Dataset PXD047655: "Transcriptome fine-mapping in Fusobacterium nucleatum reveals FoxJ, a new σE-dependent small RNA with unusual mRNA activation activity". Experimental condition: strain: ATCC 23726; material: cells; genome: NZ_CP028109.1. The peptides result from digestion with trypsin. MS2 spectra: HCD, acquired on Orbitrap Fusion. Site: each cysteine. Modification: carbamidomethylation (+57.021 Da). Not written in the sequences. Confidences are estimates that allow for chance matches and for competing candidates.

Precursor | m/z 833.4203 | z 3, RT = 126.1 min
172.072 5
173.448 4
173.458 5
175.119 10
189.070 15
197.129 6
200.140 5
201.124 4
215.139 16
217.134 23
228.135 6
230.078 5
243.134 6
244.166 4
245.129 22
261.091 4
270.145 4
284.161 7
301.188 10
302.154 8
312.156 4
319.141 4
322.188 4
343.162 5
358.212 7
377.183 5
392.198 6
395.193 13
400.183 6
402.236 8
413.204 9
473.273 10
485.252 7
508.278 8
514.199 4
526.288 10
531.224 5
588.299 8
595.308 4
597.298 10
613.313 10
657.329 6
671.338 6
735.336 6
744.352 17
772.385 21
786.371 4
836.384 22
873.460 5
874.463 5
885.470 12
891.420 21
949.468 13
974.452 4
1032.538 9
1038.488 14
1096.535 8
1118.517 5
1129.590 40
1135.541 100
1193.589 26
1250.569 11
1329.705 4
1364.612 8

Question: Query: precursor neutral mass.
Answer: 2497.239 Da, i.e. (m/z − 1.00728) × 3.

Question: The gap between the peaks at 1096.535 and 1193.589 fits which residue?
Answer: The residue matching the gap of 97.054 is proline (P), residue mass 97.053.

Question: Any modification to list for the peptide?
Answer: Yes. Modification entry: oxidation on M17.

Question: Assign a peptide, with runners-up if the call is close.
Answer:
- ELSTLMETSISLPFITM[Oxidation]DATGPK, probability 99%

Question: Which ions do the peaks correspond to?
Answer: 1129.590 = y11-CH4SO, 1193.589 = y11, 836.384 = y8, 772.385 = y8-CH4SO, 215.139 = a2, 949.468 = y9, 885.470 = y9-CH4SO, 597.298 = y11^2, 301.188 = y3, 473.273 = y5, 526.288 = b5-H2O, 413.204 = b4-H2O, 1032.538 = y10-CH4SO, 588.299 = y6, 402.236 = y4, 1096.535 = y10, 284.161 = y3-NH3, 358.212 = internal-LPF, 243.134 = b2, 657.329 = b6-H2O, 228.135 = y5-H2O^2, 735.336 = y7, 671.338 = y7-CH4SO, 974.452 = b9-H2O, 244.166 = y2, 312.156 = b3-H2O, 1329.705 = y13-CH4SO, 786.371 = b7-H2O

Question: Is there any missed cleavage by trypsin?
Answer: Zero.

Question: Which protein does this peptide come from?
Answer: Chaperone protein DnaK (dnaK, Q8RH05), residues 243 to 265.

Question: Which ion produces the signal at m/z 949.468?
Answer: That's y9 at m/z 949.468, in other words the last 9 residues (ITMDATGPK), charge 1+.

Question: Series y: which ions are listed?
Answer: y2, y3, y4, y5, y6, y7, y8, y9, y10 and y11.